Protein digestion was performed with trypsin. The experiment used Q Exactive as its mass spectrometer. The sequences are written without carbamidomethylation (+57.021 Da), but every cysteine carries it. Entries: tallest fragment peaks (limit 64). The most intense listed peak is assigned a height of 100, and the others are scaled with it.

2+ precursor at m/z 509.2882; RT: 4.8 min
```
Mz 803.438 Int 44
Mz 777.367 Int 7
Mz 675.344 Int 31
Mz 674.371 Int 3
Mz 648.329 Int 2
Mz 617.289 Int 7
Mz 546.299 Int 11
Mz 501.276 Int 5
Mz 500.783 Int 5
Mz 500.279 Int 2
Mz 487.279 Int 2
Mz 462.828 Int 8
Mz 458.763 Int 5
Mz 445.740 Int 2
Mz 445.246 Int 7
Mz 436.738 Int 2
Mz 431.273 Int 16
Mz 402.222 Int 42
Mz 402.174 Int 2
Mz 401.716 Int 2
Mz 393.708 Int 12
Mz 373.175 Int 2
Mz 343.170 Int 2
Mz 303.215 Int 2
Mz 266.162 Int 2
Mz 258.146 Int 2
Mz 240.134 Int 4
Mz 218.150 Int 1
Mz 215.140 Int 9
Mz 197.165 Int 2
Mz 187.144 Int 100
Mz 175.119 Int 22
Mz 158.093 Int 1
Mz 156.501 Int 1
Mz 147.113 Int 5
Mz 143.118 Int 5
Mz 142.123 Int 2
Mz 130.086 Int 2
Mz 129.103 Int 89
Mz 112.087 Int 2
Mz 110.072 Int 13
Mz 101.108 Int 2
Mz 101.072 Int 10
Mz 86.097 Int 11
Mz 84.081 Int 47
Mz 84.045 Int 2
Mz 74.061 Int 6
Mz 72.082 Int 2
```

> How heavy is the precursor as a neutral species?
The neutral mass is 1016.562 Da, from (m/z − 1.00728) × 2.

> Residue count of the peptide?
8 residues.

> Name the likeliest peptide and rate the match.
TIKEDQKR, 0.99

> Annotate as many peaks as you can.
- a1, 74.061
- imm(E-H2O), 84.045
- imm(K-NH3), 84.081
- imm(L/I), 86.097
- imm(Q), 101.072
- imm(K), 101.108
- imm(R-NH3), 112.087
- y1-NH3, 158.093
- y1, 175.119
- a2, 187.144
- b2, 215.140
- int(KE-H2O), 240.134
- int(KE), 258.146
- y2, 303.215
- int(KED), 373.175
- y6-NH3++, 393.708
- y6++, 402.222
- y3, 431.273
- y7++, 458.763
- prec-H2O++, 500.279
- y4, 546.299
- y5, 675.344
- y6, 803.438

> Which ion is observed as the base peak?
That peak, m/z 187.144, is a2: the first 2 residues (TI), charge 1+, minus CO.